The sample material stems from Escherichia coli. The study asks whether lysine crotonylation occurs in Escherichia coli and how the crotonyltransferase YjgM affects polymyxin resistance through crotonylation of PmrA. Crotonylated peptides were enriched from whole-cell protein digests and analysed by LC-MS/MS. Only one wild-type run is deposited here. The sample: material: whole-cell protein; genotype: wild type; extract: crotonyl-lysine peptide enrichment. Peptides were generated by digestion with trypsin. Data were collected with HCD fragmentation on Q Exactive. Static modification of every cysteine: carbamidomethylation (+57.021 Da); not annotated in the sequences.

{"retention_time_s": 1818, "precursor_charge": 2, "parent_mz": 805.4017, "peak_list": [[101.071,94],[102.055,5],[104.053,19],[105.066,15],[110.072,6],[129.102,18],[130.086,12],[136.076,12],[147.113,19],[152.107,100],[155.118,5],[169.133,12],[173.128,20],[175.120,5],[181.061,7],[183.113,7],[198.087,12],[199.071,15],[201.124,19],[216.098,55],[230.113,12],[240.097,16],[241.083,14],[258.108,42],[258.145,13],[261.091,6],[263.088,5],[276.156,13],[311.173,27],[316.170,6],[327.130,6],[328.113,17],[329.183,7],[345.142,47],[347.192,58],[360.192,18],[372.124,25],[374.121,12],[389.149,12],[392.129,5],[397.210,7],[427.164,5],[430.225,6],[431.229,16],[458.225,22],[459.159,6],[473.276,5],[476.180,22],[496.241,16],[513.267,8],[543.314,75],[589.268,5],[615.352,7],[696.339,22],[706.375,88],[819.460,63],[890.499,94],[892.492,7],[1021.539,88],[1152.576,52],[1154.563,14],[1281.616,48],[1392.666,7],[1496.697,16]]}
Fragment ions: y1 at 147.113, y2 at 276.156, y3 at 347.192, y4 at 543.314, y5 at 706.375, y6 at 819.460, y7 at 890.499, y8 at 1021.539, y9 at 1152.576, y10 at 1281.616, y12 at 1496.697, b2 at 201.124, b3 at 329.183, b4 at 458.225, b5 at 589.268, y1-H2O at 129.102, y1-NH3 at 130.086, y2-H2O at 258.145, y11-NH3 at 1392.666, y11-H2O++ at 696.339, b2-H2O at 183.113, b3-H2O at 311.173, a2 at 173.128, internal SQ-H2O at 198.087, internal SQ at 216.098, internal QE-CO at 230.113, internal QE-H2O at 240.097, internal QE at 258.108, internal EM at 261.091, internal MM at 263.088, internal MAL at 316.170, internal SQE-H2O at 327.130, internal SQE at 345.142, internal YK[+68.0262] at 360.192, internal EMM-H2O at 374.121, internal QEM at 389.149, internal EMM at 392.129, internal K[+68.0262]AE at 397.210, internal YK[+68.0262]A at 431.229, internal LYK[+68.0262] at 473.276, internal SQEM at 476.180, imm(Q) at 101.071, imm(E) at 102.055, imm(M) at 104.053, imm(Y) at 136.076
Potential peptides:
1. ISQEMMALYK[+68.0262]AEK | 99%
Mods: crotonylation on K10
Calculated mass: 1608.7892 Da
Matched intensity: 81%
From protein: Membrane protein insertase YidC (yidC, P65625)
Neutral mass: 1608.789 Da
Stretches of unproven order: none